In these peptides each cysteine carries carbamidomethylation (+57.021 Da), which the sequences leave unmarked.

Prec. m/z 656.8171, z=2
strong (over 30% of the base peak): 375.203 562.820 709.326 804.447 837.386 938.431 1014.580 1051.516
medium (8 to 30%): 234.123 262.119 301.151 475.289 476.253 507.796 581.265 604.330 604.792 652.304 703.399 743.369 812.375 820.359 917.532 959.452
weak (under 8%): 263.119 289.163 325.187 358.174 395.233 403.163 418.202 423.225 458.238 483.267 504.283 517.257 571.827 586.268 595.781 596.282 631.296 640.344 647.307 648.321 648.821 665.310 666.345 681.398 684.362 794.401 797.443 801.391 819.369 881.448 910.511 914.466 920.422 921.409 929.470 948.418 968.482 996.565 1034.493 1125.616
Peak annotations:
234.123	a2
262.119	b2
289.163	y2
358.174	b3-NH3
375.203	b3
418.202	y3
458.238	b4-H2O
476.253	b4
517.257	y9-H2O^2
581.265	y4
652.304	y5
709.326	y6
819.369	y7-H2O
820.359	y7-NH3
837.386	y7
920.422	y8-H2O
921.409	y8-NH3
938.431	y8
1034.493	y9-NH3
1051.516	y9
Peptide: NFLTQGAYENR - almost certain
Mods: none
Elemental formula: C57H85N17O19
Monoisotopic mass: 1311.6208 Da
Explained intensity: 49%
Bond coverage: 8 of 10
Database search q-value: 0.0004
Stretches of unproven order: N1-F2, N10-R11

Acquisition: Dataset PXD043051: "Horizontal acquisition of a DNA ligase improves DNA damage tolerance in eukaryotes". The sample analysed here came from Adineta vaga. Experimental condition: material: whole animal soluble protein extract. Digestion: trypsin. Source instrument: timsTOF Pro.